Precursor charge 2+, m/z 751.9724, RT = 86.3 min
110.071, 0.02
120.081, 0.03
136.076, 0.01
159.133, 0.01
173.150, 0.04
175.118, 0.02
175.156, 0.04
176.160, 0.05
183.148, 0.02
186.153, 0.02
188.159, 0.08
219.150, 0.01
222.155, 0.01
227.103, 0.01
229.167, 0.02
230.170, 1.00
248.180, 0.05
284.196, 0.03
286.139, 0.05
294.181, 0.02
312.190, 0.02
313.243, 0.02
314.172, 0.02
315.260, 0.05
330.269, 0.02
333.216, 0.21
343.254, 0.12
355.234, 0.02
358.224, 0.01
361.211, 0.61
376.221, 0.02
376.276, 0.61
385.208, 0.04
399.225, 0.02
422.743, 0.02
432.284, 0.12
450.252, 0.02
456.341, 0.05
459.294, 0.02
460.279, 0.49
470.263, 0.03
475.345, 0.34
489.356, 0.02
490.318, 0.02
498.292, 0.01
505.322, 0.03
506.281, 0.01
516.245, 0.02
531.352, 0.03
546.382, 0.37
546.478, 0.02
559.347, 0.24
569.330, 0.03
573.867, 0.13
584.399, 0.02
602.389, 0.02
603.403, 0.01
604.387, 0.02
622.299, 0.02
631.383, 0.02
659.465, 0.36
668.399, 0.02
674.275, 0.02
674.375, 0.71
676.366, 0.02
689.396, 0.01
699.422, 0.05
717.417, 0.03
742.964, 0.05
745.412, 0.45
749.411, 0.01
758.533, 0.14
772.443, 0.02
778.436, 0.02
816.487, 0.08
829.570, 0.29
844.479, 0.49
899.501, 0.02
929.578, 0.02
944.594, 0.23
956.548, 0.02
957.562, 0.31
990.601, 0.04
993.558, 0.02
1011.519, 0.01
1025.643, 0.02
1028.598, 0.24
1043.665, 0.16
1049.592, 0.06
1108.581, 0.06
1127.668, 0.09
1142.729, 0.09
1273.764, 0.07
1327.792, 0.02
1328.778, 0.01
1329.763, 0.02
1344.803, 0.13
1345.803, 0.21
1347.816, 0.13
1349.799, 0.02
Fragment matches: [(230.170, "intact tag"), (284.196, "int AVL"), (286.139, "int VDA"), (314.172, "int VVD"), (333.216, "a1"), (355.234, "int AVLA"), (361.211, "b1"), (376.276, "y1"), (385.208, "int VVDA"), (399.225, "int DAVL"), (432.284, "a2"), (460.279, "b2"), (475.345, "y2"), (531.352, "a3"), (546.382, "y3"), (559.347, "b3"), (659.465, "y4"), (674.375, "b4"), (717.417, "a5"), (742.964, "p-18^2+"), (745.412, "b5"), (758.533, "y5"), (816.487, "a6"), (829.570, "y6"), (844.479, "b6"), (944.594, "y7"), (957.562, "b7"), (1028.598, "b8"), (1043.665, "y8"), (1127.668, "b9"), (1142.729, "y9")]
Peptide matches:
  (tmt)-MVVDAVLAVK(tmt) (prob. 99%)
Modified residues: a TMT 6/10/11-plex tag on the N-terminus and a TMT 6/10/11-plex tag on K10
Molecular formula: C63[13C]8H125N13[15N]2O17S
Calculated mass: 1501.9308 Da
Intensity explained: 77%
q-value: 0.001
From protein: T-complex protein 1 subunit alpha (Tcp1, P11983)
Taxon: Mus musculus
Measured neutral mass: 1501.930 Da
Order not fixed by the main ion series: none

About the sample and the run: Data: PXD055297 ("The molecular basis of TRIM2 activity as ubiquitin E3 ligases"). The study's record names Homo sapiens and Mus musculus. The sample: method: TMT isobaric labelling, high pH reversed-phase fractionation, nanoLC-MS/MS DDA; fraction: fraction 7. Protease for the digest: trypsin. Fragmentation: HCD.